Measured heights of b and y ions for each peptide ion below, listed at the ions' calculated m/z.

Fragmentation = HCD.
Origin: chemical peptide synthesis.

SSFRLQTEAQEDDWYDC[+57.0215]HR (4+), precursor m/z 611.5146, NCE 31
175.071 ... 0.35 <b2>
175.119 ... 0.30 <y1>
236.608 ... 0.05 <y3^2>
294.121 ... 0.04 <y4^2>
312.178 ... 0.13 <y2>
360.195 ... 0.04 <b6^2>
375.653 ... 0.14 <y5^2>
410.719 ... 0.03 <b7^2>
468.693 ... 0.26 <y6^2>
472.209 ... 0.52 <y3>
478.241 ... 0.26 <b4>
510.759 ... 0.03 <b9^2>
526.206 ... 0.15 <y7^2>
583.720 ... 0.12 <y8^2>
587.235 ... 0.86 <y4>
591.325 ... 0.16 <b5>
648.241 ... 0.29 <y9^2>
712.270 ... 0.12 <y10^2>
719.383 ... 0.28 <b6>
747.789 ... 0.37 <y11^2>
750.299 ... 1.00 <y5>
756.980 ... 0.13 <b18^3>
756.996 ... 0.13 <y17^3>
820.431 ... 0.11 <b7>
862.834 ... 0.09 <y13^2>
936.378 ... 0.32 <y6>
949.474 ... 0.20 <b8>
1020.511 ... 0.05 <b9>
1051.405 ... 0.18 <y7>
1166.432 ... 0.19 <y8>
1295.475 ... 0.13 <y9>

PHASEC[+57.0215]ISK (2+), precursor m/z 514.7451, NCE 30
147.113 ... 0.20 <y1>
234.145 ... 0.20 <y2>
235.119 ... 0.63 <b2>
306.156 ... 0.05 <b3>
341.634 ... 0.02 <b6^2>
347.229 ... 0.04 <y3>
393.188 ... 0.02 <b4>
466.219 ... 1.00 <y8^2>
507.260 ... 0.06 <y4>
522.231 ... 0.04 <b5>
636.302 ... 0.04 <y5>
682.261 ... 0.06 <b6>
723.334 ... 0.21 <y6>
794.371 ... 0.68 <y7>
882.377 ... 0.01 <b8>
931.430 ... 0.13 <y8>

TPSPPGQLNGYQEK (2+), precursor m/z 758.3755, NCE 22
147.113 ... 0.07 <y1>
199.108 ... 0.08 <b2>
615.809 ... 1.00 <y11^2>
624.299 ... 0.13 <y5>
659.325 ... 0.62 <y12^2>
707.852 ... 0.14 <y13^2>
1133.559 ... 0.13 <y10>
1230.611 ... 0.14 <y11>
1317.643 ... 0.07 <y12>

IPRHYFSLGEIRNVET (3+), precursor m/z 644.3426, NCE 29
120.066 ... 0.46 <y1>
211.144 ... 0.03 <b2>
249.108 ... 0.04 <y2>
252.656 ... 0.05 <b4^2>
334.187 ... 0.34 <b5^2>
367.245 ... 0.05 <b3>
407.722 ... 0.33 <b6^2>
451.238 ... 0.73 <b7^2>
504.304 ... 0.39 <b4>
507.780 ... 0.20 <b8^2>
536.290 ... 0.21 <b9^2>
600.812 ... 0.18 <b10^2>
618.321 ... 0.15 <y5>
667.367 ... 0.28 <b5>
731.405 ... 0.25 <y6>
735.404 ... 0.06 <b12^2>
792.426 ... 0.35 <b13^2>
814.436 ... 0.14 <b6>
841.960 ... 0.34 <b14^2>
860.447 ... 0.19 <y7>
901.468 ... 0.23 <b7>
906.481 ... 0.72 <b15^2>
909.468 ... 0.35 <y15^2>
917.469 ... 1.00 <y8>
1014.552 ... 0.06 <b8>
1030.553 ... 0.26 <y9>
1117.585 ... 0.42 <y10>
1264.653 ... 0.07 <y11>

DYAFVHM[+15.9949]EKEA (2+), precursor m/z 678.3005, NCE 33
279.098 ... 1.00 <b2>
347.193 ... 0.12 <y3>
350.135 ... 0.84 <b3>
380.668 ... 0.09 <y6^2>
430.203 ... 0.08 <y7^2>
476.235 ... 0.07 <y4>
497.203 ... 0.17 <b4>
503.737 ... 0.10 <y8^2>
539.255 ... 0.12 <y9^2>
596.271 ... 0.07 <b5>
620.787 ... 0.03 <y10^2>
623.271 ... 0.15 <y5>
633.777 ... 0.04 <b10^2>
733.330 ... 0.06 <b6>
760.329 ... 0.28 <y6>
859.398 ... 0.20 <y7>
880.366 ... 0.03 <b7>
1006.466 ... 0.09 <y8>
1009.408 ... 0.02 <b8>
1077.503 ... 0.07 <y9>

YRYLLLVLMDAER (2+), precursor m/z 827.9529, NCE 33
175.119 ... 0.54 <y1>
320.172 ... 0.24 <b2>
375.199 ... 1.00 <y3>
621.266 ... 0.05 <y5>
734.350 ... 0.08 <y6>
822.487 ... 0.08 <b6>
833.419 ... 0.24 <y7>
921.556 ... 0.20 <b7>
946.503 ... 0.30 <y8>
1034.640 ... 0.06 <b8>
1059.587 ... 0.22 <y9>
1172.671 ... 0.06 <y10>
1280.707 ... 0.49 <b10>
1335.734 ... 0.25 <y11>
1480.787 ... 0.06 <b12>

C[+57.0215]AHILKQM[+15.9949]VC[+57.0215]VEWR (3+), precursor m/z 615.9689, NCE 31
175.119 ... 0.54 <y1>
232.075 ... 0.14 <b2>
361.198 ... 0.73 <y2>
362.202 ... 0.12 <b6^2>
369.134 ... 0.66 <b3>
375.174 ... 0.10 <y5^2>
426.231 ... 0.06 <b7^2>
482.218 ... 0.30 <b4>
490.241 ... 0.31 <y3>
499.749 ... 0.15 <b8^2>
549.283 ... 0.11 <b9^2>
562.255 ... 0.08 <y8^2>
589.309 ... 0.62 <y4>
595.302 ... 0.50 <b5>
626.302 ... 0.27 <y9^2>
629.299 ... 0.05 <b10^2>
682.844 ... 0.48 <y10^2>
723.397 ... 0.11 <b6>
739.386 ... 0.50 <y11^2>
743.354 ... 0.10 <b12^2>
749.340 ... 1.00 <y5>
807.916 ... 0.32 <y12^2>
848.408 ... 0.45 <y6>
851.456 ... 0.05 <b7>
995.444 ... 0.15 <y7>
1123.502 ... 0.08 <y8>